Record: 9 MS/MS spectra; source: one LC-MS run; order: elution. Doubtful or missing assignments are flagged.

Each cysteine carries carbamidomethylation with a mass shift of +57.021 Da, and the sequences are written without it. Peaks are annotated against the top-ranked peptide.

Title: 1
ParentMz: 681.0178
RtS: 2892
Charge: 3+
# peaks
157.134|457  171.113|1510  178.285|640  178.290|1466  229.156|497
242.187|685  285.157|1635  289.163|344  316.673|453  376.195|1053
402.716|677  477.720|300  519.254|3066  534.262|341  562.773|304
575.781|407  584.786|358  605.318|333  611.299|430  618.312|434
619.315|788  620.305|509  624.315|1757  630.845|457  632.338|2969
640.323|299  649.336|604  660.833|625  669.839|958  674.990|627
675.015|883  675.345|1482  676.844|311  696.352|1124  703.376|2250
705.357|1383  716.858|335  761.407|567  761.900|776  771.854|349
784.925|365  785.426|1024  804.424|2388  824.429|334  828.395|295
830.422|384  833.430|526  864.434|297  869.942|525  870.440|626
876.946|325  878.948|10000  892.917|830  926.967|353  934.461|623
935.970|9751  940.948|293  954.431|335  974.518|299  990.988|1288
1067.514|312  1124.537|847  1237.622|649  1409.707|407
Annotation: 171.11 b2; 285.16 b3; 289.16 y2; 316.67 y5++; 376.20 y3; 402.72 y7++; 519.25 y4; 562.77 b10++; 619.32 b11++; 624.32 y16+++; 632.34 y5; 660.83 b12-H2O++; 669.84 b12++; 675.02 prec-H2O+++; 675.35 prec-NH3+++; 696.35 b13-H2O++; 703.38 y6; 705.36 b13++; 716.86 y12++; 761.90 b14++; 804.42 y7; 824.43 b15-H2O++; 830.42 y14++; 833.43 b15++; 869.94 y15-H2O++; 870.44 y15-NH3++; 876.95 b16++; 878.95 y15++; 926.97 y16-H2O++; 935.97 y16++; 1124.54 b10; 1237.62 b11; 1409.71 b13
Rank 1: AVNPNIRDDELTAIE(+14.02)SNR [0.90]

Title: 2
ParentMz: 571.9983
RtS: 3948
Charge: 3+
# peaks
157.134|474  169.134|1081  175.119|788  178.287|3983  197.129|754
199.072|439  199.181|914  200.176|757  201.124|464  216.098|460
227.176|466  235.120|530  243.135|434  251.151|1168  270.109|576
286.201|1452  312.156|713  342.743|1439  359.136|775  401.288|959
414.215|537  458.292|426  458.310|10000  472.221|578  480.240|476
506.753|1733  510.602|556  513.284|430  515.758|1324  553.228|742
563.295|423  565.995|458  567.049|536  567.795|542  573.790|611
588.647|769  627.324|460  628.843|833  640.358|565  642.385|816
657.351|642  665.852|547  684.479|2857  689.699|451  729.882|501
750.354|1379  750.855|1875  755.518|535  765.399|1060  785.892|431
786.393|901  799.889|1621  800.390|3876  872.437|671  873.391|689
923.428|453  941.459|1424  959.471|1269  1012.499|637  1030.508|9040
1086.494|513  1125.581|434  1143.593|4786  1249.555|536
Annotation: 175.12 y1; 199.18 int II-CO; 201.12 int TV; 227.18 int II; 286.20 y5++; 312.16 b3-NH3; 342.74 y6++; 401.29 y3; 458.31 y4; 480.24 b9++; 506.75 b10-H2O++; 515.76 b10++; 563.30 b11-H2O++; 566.00 prec-H2O+++; 628.84 b12++; 642.39 b6; 657.35 b13++; 684.48 y6; 755.52 y7; 872.44 b8; 941.46 b9-H2O; 959.47 b9; 1012.50 b10-H2O; 1030.51 b10; 1125.58 b11-H2O; 1143.59 b11
Rank 1: KGE(+14.02)LTVDDSAIIGIIR [0.80] or K(+14.02)GELTVDDSAIIGIIR [0.10]
The fragments leave the site open.

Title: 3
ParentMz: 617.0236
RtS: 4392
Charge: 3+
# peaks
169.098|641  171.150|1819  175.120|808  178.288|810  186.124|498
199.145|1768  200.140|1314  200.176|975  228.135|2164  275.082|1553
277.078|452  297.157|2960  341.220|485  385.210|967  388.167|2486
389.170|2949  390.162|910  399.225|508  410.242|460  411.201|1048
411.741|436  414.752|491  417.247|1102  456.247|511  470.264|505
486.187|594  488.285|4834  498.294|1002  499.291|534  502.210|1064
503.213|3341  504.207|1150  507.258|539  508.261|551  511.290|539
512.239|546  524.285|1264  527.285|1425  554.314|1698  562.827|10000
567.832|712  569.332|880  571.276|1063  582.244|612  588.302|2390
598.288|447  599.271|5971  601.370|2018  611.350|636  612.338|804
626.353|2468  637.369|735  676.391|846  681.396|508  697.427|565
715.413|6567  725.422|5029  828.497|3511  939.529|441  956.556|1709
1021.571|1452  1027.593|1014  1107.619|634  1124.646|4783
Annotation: 169.10 int PA; 171.15 a2; 175.12 y1; 199.15 b2; 200.14 int IN-CO; 228.14 int IN; 297.16 int PAQ; 341.22 int INI; 385.21 b4; 399.23 int VADI; 410.24 int PAQI; 414.75 y7++; 417.25 y3; 488.29 y4; 498.29 b5; 524.29 int PAQIN; 554.31 y10-NH3++; 562.83 y10++; 569.33 b6; 601.37 y5; 611.35 prec-NH3+++; 626.35 b7; 637.37 int PAQINI; 676.39 y13++; 697.43 a8; 715.41 y6; 725.42 b8; 828.50 y7; 939.53 y8-NH3; 956.56 y8; 1021.57 b11; 1027.59 y9; 1107.62 y10-NH3; 1124.65 y10
Rank 1: VVADIAGVPAQINIAE(+14.02)VR [0.85]

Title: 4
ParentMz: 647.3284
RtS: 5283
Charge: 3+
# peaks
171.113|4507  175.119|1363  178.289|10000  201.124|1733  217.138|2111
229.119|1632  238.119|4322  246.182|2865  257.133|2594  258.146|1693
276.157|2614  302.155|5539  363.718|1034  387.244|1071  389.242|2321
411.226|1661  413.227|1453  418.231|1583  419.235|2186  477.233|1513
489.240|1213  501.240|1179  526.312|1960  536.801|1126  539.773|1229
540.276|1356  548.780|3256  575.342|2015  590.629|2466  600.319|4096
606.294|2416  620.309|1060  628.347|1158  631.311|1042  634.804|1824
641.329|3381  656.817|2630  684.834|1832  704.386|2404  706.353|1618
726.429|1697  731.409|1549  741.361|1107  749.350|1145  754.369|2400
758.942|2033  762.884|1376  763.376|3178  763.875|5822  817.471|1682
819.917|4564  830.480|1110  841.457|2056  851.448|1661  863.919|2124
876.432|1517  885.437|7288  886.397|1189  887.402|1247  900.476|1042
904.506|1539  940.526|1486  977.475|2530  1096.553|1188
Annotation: 171.11 b2; 258.15 y2-H2O; 276.16 y2; 302.16 b3; 389.24 y3; 536.80 y10++; 575.34 y5; 590.63 y16+++; 606.29 y11++; 628.35 b6; 641.33 prec-H2O+++; 656.82 y12++; 704.39 y6; 706.35 y13++; 754.37 y14-H2O++; 763.38 y14++; 763.88 y14++ iso1; 817.47 y7; 819.92 y15++; 876.43 y16-H2O++; 885.44 y16++; 904.51 y8
Rank 1: GLMLNVTDPASIESVLEK with an aluminium ion in place of three protons (+23.958 Da); the site is not settled [0.90]

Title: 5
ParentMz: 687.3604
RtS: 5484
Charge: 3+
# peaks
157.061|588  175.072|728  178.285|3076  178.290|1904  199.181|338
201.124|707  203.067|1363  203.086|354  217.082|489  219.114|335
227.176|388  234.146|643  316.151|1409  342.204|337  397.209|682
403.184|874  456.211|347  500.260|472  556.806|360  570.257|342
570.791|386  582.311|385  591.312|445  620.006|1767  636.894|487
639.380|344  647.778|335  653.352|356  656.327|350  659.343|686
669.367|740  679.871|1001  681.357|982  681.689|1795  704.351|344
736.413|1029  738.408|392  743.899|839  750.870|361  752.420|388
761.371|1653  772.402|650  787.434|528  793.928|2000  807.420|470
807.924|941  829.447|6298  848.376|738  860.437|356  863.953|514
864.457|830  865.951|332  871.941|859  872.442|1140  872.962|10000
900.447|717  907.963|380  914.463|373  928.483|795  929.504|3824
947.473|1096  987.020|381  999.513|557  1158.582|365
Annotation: 175.07 a2; 199.18 int LI-CO; 201.12 int LS; 203.07 b2; 227.18 int LI; 234.15 y2; 316.15 b3; 397.21 y3; 403.18 b4; 456.21 b5-H2O; 582.31 y15+++; 620.01 y16+++; 653.35 y5; 679.87 y11++; 681.36 prec-H2O+++; 681.69 prec-NH3+++; 736.41 y12++; 752.42 y6; 793.93 y13++; 829.45 y14++; 863.95 y15-H2O++; 864.46 y15-NH3++; 872.96 y15++; 929.50 y16++; 987.02 y17++
Rank 1: SDLSADINEHLIVE(+14.02)LYSK [0.85]

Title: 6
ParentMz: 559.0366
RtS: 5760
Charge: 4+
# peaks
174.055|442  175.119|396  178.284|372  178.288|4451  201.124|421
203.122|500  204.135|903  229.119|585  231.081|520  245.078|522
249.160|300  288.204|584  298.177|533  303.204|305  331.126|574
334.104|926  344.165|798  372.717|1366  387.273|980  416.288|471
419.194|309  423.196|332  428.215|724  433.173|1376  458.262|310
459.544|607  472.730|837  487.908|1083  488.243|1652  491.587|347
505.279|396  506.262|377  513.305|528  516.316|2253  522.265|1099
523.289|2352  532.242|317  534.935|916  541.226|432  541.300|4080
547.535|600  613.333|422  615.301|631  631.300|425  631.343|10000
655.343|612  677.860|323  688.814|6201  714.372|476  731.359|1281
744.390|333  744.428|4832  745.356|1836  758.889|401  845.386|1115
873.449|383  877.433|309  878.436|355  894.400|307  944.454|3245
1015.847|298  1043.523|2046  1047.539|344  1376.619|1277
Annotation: 175.12 y1; 201.12 int VE-CO; 203.12 a2; 229.12 int VE; 245.08 int DE; 288.20 y2; 334.10 int W(+31.99)D; 372.72 y6++; 387.27 y3; 423.20 b7++; 433.17 int VW(+31.99)D; 472.73 b8++; 516.32 y4; 522.27 b9++; 532.24 int VVW(+31.99)D; 613.33 y5-H2O; 631.30 b10++; 631.34 y5; 688.81 b11++; 744.43 y6; 745.36 b12++; 845.39 b7; 944.45 b8; 1043.52 b9; 1376.62 b11
Rank 1: MVEREEAVVW(+31.99)DILDEVIR [0.90]

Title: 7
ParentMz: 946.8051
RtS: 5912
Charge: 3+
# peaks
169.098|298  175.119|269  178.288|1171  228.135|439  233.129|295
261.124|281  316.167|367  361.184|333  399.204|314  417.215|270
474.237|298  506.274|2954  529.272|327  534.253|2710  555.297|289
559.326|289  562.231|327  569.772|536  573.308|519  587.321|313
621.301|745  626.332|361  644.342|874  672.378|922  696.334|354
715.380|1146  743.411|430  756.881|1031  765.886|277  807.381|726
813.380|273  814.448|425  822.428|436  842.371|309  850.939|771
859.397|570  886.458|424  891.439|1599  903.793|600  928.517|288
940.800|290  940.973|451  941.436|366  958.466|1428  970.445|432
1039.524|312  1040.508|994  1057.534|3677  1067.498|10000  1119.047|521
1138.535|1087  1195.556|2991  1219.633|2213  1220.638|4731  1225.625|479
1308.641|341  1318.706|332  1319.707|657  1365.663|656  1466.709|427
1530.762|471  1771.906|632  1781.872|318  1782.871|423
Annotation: 169.10 int PA; 175.12 y1; 228.14 b2; 233.13 int PY-CO; 261.12 int PY; 316.17 int PAF; 417.22 int PAFT; 474.24 int PAFTG; 506.27 y4; 534.25 y8++; 562.23 int PYWD; 569.77 y9++; 587.32 int PAFTGL; 621.30 y5; 696.33 b7; 807.38 y6; 842.37 b8-NH3; 859.40 b8; 891.44 y16++; 940.80 prec-H2O+++; 940.97 y17++; 941.44 b9-NH3; 958.47 b9; 970.45 y7; 1039.52 b10-H2O; 1040.51 b10-NH3; 1057.53 b10; 1067.50 y8; 1138.54 y9; 1195.56 y10; 1225.63 b12; 1308.64 y11; 1365.66 y12; 1466.71 y13; 1530.76 b15; 1771.91 b18; 1781.87 y16; 1782.87 y16 iso1
Rank 1: VQN(-17.03)TNGVYVVPAFTGLGAPYWDPYAR [0.35] or VQNTN(-17.03)GVYVVPAFTGLGAPYWDPYAR [0.35]
The fragments leave the site open.

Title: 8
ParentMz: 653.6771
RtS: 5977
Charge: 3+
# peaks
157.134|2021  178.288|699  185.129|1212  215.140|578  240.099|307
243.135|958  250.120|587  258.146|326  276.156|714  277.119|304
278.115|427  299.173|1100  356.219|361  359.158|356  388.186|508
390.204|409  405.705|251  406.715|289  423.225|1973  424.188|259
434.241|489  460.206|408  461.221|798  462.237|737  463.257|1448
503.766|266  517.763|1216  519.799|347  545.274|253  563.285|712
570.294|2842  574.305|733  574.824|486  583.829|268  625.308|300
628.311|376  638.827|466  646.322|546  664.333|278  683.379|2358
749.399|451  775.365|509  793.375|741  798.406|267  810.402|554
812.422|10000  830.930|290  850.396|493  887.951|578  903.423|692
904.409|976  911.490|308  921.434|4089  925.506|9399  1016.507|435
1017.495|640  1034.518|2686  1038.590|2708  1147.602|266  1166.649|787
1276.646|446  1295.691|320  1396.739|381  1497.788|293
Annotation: no assignments
Rank 1: no confident match

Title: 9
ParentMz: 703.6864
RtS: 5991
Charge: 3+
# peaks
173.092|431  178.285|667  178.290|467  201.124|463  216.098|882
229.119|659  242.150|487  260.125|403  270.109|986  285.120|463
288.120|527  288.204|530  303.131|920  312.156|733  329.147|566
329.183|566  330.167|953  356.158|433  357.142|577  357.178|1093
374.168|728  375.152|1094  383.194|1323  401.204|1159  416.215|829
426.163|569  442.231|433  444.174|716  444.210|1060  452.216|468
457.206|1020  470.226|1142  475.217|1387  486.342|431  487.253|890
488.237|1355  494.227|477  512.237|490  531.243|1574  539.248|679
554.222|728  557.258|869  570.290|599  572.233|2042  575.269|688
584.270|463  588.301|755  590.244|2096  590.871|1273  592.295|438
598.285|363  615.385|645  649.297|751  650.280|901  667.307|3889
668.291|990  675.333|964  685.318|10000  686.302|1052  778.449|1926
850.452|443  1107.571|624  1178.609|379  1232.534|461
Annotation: 201.12 a2; 229.12 b2; 288.20 y2; 486.34 y4; 615.39 y5; 778.45 y6; 1107.57 y9; 1178.61 y10; 1232.53 b12
Rank 1: DLDTASSQLADDVYEVVLR [0.90]

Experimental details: The sample was obtained from Escherichia coli. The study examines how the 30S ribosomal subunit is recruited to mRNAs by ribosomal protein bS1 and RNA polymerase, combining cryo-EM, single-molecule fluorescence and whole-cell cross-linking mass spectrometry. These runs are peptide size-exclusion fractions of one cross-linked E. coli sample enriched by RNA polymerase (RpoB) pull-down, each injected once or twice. The sample: fraction: peptide SEC fraction 8. Digestion: trypsin. MS2 spectra: HCD, acquired on Orbitrap Fusion Lumos.